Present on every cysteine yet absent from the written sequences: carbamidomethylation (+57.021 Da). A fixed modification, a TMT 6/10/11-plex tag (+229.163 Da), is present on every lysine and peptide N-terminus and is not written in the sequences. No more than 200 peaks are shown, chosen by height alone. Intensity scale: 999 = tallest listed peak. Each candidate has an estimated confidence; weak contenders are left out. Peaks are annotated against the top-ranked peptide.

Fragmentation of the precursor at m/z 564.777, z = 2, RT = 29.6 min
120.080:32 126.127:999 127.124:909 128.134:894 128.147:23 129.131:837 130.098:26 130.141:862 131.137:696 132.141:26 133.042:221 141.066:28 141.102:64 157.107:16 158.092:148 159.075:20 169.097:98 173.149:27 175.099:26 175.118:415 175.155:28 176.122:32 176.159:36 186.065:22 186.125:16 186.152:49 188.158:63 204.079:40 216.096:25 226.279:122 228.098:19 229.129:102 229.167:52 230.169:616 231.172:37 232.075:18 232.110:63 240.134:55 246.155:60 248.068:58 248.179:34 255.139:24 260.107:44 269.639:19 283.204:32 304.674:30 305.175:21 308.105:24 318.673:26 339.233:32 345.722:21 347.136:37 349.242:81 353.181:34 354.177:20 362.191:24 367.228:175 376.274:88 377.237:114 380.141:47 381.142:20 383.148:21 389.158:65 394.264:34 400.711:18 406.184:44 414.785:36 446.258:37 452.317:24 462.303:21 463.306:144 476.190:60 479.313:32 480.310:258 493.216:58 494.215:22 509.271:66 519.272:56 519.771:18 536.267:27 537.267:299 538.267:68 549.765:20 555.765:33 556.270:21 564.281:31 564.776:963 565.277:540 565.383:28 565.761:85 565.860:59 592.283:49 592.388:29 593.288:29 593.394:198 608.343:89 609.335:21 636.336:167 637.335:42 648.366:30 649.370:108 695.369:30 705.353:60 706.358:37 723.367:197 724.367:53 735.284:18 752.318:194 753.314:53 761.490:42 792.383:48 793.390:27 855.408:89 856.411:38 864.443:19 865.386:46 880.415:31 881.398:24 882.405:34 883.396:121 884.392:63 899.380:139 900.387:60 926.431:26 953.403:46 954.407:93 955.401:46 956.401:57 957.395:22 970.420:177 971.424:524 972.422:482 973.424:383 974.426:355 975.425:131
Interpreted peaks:
  120.08 imm F
  126.13 reporter ion
  127.12 reporter ion
  128.13 reporter ion
  129.13 reporter ion
  130.14 reporter ion
  131.14 reporter ion
  132.14 reporter ion M+1
  133.04 imm C(cam)
  157.11 y1-H2O
  158.09 y1-NH3
  175.12 y1
  176.12 y1 M+1
  229.13 y2-NH3
  230.17 cleaved tag
  231.17 cleaved tag M+1
  246.16 y2
  347.14 CVS internal
  349.24 a1
  377.24 b1
  389.16 y3-NH3
  406.18 y3
  476.19 y4-NH3
  493.22 y4
  494.22 y4 M+1
  509.27 a2
  537.27 b2
  538.27 b2 M+1
  555.77 prec-H2O^2
  556.27 prec-H2O^2 M+1
  564.78 prec^2
  565.28 prec^2 M+1
  592.28 y5
  593.29 y5 M+1
  608.34 a3
  636.34 b3
  637.34 b3 M+1
  695.37 a4
  705.35 b4-H2O
  706.36 b4-H2O M+1
  723.37 b4
  724.37 b4 M+1
  735.28 y6-NH3
  752.32 y6
  753.31 y6 M+1
  855.41 a5
  856.41 a5 M+1
  865.39 b5-H2O
  883.40 b5
  884.39 b5 M+1
First choice: FCVSCAR (prob. 99%)
Modifications: only the fixed ones
Formula: C44[13C]4H78N13[15N]O13S2
Calculated monoisotopic mass: 1127.5419 Da
Source protein: DNA (cytosine-5)-methyltransferase 1 (DNMT1, P26358)
Location: 892-898
Organism: Homo sapiens
Precursor neutral mass: 1127.539 Da
Order not shown by the fragments: none

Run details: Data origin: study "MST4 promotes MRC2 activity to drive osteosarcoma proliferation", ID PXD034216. The specimen is from Homo sapiens. Experimental condition: strain: SaOS-2; material: osteosarcoma cells; tmt mix: MST4 overexpression and empty vector control, three replicates each. Enzymatic digestion was performed using trypsin. Data were collected with HCD fragmentation on Orbitrap Fusion.